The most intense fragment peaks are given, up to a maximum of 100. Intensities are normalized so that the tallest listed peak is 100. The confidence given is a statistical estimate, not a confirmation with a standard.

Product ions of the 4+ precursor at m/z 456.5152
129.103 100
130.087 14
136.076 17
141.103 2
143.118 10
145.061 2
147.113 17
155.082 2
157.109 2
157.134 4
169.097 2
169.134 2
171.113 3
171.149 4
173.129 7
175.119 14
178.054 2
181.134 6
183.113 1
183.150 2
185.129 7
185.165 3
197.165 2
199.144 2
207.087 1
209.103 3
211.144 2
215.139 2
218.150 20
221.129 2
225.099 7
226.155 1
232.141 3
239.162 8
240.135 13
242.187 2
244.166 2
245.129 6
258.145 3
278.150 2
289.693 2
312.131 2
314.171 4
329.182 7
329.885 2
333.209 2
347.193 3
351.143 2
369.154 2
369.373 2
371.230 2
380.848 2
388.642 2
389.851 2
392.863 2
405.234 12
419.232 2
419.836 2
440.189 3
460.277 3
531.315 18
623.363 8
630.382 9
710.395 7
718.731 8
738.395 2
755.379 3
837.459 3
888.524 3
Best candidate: GSSHAKGIVVEKVAIEAK, probability 0.99
Precursor error: +0.2 ppm
Bonds covered: 11 of 17
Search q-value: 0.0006
Protein: 40S ribosomal protein S23, putative (PF3D7_0306900, O97248)
Protein's organism: Plasmodium falciparum
Measured neutral mass: 1822.032 Da
Order not shown by the fragments: G1-S2, S3-H4, K6-I8, V10-K12
Fragment ions:
ion	m/z
y1-H2O	129.103
y1-NH3	130.087
b2	145.061
y1	147.113
y2	218.150
internal SSH	312.131
internal AIE	314.171
y3-H2O	329.182
y3	347.193
b4-H2O	351.143
b4	369.154
y7-NH3(2+)	371.230
b9(2+)	419.232
b5	440.189
y4	460.277
y5	531.315
y6	630.382
a8	710.395
b8	738.395
b9	837.459

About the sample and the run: Organism(s): Plasmodium falciparum 3D7. Conditions of this sample: strain: 3D7; genotype: PfMed31 HA-tagged; treatment: bait: PfMed31-HA. Digestion of the proteins employed trypsin. Spectra from Q Exactive.